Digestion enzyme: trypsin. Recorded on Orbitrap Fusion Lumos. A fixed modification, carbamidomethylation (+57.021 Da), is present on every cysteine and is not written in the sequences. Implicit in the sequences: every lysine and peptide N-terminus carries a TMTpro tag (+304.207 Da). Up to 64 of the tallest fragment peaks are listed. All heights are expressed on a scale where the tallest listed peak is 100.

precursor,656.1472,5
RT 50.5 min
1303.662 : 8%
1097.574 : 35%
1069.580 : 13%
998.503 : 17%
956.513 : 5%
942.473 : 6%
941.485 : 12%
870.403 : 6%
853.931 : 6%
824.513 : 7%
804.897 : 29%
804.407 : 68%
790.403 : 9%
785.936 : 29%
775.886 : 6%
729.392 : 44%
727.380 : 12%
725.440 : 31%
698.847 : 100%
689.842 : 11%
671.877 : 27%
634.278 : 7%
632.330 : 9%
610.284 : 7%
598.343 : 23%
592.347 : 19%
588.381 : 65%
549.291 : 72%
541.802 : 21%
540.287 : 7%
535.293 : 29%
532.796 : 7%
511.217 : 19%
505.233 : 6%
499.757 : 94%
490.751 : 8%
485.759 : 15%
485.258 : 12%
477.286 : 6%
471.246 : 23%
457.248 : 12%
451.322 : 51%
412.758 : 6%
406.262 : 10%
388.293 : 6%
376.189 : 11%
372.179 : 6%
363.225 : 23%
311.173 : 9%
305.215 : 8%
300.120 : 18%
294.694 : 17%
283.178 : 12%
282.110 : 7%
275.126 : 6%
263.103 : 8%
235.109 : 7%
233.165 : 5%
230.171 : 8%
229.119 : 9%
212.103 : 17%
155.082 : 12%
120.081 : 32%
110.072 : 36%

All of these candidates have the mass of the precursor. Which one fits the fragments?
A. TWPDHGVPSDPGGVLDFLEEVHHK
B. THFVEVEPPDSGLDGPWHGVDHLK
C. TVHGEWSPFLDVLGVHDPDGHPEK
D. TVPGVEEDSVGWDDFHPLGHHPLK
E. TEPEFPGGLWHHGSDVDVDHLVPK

(A)

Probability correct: 99%
Matched peaks: 110.072 (imm(H)), 120.081 (imm(F)), 155.082 (int. PG), 212.103 (int. PGG), 229.119 (int. LD), 235.109 (int. DF-CO), 263.103 (int. DF), 275.126 (int. HH), 282.110 (int. PSD-H2O), 294.694 (y2^2), 300.120 (int. PSD), 305.215 (cleaved tag), 311.173 (int. PGGV), 363.225 (y3^2), 372.179 (int. LEE), 376.189 (int. LDF), 406.262 (b1), 412.758 (y4^2), 451.322 (y1), 471.246 (b5^2), 490.751 (b6-H2O^2), 499.757 (b6^2), 505.233 (int. DFLE), 511.217 (int. PSDPGG), 532.796 (y6-H2O^2), 540.287 (b7-H2O^2), 541.802 (y6^2), 549.291 (b7^2), 588.381 (y2), 592.347 (b2), 598.343 (y7^2), 632.330 (b9-H2O^2), 671.877 (y8^2), 689.842 (b10-H2O^2), 698.847 (b10^2), 725.440 (y3), 727.380 (y17^3), 729.392 (y9^2), 775.886 (b12^2), 785.936 (y10^2), 824.513 (y4), 853.931 (b14^2), 941.485 (b5), 998.503 (b6), 1069.580 (a7), 1097.574 (b7)